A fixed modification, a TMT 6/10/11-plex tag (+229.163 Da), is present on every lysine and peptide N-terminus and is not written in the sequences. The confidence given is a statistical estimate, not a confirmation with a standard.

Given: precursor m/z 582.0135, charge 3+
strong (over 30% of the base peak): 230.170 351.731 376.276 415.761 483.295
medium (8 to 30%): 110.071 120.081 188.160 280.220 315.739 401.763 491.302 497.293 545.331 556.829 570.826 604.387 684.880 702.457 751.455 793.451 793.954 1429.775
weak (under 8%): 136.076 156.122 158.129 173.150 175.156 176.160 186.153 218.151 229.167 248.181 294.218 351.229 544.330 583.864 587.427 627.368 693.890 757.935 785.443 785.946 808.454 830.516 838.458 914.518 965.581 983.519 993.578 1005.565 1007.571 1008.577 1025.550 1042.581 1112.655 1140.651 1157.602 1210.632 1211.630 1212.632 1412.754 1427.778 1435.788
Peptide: KDQYFLDK, confident, 99%
Mods: only the fixed ones
Precursor mass error: +0.6 ppm
Bonds covered: 7 of 7
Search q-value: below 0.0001
Source protein: Structural maintenance of chromosomes protein 3 (SMC3, Q9UQE7)
Organism: Homo sapiens
Precursor neutral mass: 1743.019 Da
Peak annotations: 120.081 [F immonium]; 136.076 [Y immonium]; 230.170 [whole tag]; 294.218 [b1++]; 351.731 [b2++]; 376.276 [y1+]; 415.761 [b3++]; 491.302 [y2+]; 497.293 [b4++]; 570.826 [b5++]; 587.427 [b1+]; 604.387 [y3+]; 627.368 [b6++]; 684.880 [b7++]; 702.457 [b2+]; 751.455 [y4+]; 830.516 [b3+]; 914.518 [y5+]; 965.581 [a4+]; 993.578 [b4+]; 1025.550 [y6-NH3+]; 1042.581 [y6+]; 1112.655 [a5+]; 1140.651 [b5+]; 1157.602 [y7+]

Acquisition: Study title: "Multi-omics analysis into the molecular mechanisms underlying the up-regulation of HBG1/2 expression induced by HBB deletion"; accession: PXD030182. The sample comes from Homo sapiens. The study asks how homozygous knockout of HBB in the human erythroid progenitor cell line HUDEP2 leads to up-regulation of HBG1/2 (fetal globin). Wild-type and HBB-knockout cells (three biological replicates each) were compared by ATAC-seq, RNA-seq, TMT-labelled proteomics and TiO2-enriched phosphoproteomics. FASP trypsin digestion, 6-plex TMT labelling, HPLC peptide fractionation, TiO2 phosphopeptide enrichment; nano-LC (EASY-nLC 1000) C18 gradient with formic acid/acetonitrile, Orbitrap Exploris 480, DDA top-15 HCD. Sample conditions: strain: HUDEP2; material: cells; mixed conditions: wild type and HBB knockout. enzyme=trypsin. Fragmentation technique: HCD.